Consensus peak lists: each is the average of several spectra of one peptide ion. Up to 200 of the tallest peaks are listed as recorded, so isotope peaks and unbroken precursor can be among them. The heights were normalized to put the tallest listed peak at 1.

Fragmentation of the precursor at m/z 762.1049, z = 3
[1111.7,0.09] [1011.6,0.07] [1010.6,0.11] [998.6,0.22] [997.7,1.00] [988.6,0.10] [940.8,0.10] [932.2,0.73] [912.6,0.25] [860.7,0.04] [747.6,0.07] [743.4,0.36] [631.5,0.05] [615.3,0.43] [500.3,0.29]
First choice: (itraq4)-DAPALVDLATGQEILATGIK(itraq4) (tentative, 60%)
Fragment matches: 615.3 y5-H2O, 912.6 b17²⁺, 932.2 b18-H2O²⁺, 940.8 b18²⁺, 988.6 y8, 997.7 b19²⁺, 1010.6 b9, 1011.6 b9 isotope, 1111.7 b10

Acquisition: The sample was sourced from Arabidopsis thaliana. Fragmentation | CID. Low-resolution MS/MS; allow 0.5 m/z on fragment masses.